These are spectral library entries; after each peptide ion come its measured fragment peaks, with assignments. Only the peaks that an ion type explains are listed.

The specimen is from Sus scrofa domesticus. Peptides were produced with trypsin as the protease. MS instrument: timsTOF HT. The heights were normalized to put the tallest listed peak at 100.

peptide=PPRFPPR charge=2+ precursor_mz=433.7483
(866.492; 100) "p"
(752.420; 20) "y6-NH3"
(769.448; 8) "y6"
(516.292; 6) "y4"
(498.278; 4) "b4"
(672.394; 3) "y5"
(470.285; 2) "a4"
(578.310; 2) "b5-NH3"
(369.220; 2) "y3"
(655.371; 2) "y5-NH3"
(424.743; 1) "p-H2O(2+)"
(351.210; 1) "b3"
Confidence: confident, 99%

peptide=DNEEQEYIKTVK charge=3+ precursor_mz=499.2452
(1137.596; 100) "y9"
(1248.650; 59) "y10-H2O"
(990.551; 55) "y8-H2O"
(1266.645; 54) "y10"
(751.478; 45) "y6"
(880.515; 31) "y7"
(588.405; 30) "y5"
(504.788; 28) "y8(2+)"
(475.320; 27) "y4"
(560.803; 25) "y9-NH3(2+)"
(347.233; 22) "y3"
(342.087; 11) "b3-NH3"
(1008.573; 9) "y8"
(862.511; 9) "y7-H2O"
(496.279; 9) "y8-NH3(2+)"
Confidence: confident, 99%

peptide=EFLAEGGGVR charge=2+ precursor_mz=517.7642
(645.330; 100) "y7"
(758.414; 57) "y8"
(574.291; 56) "y6"
(445.249; 31) "y5"
(277.113; 9) "b2"
(249.123; 9) "a2"
(372.191; 8) "b3-H2O"
(390.201; 8) "b3"
(905.481; 3) "y9"
(556.280; 3) "y6-H2O"
(379.708; 2) "y8(2+)"
(443.227; 2) "b4-H2O"
(388.223; 2) "y4"
(740.400; 1) "y8-H2O"
(428.220; 1) "y5-NH3"
(508.751; 1) "p-H2O(2+)"
(686.305; 1) "b7-H2O"
Confidence: confident, 99%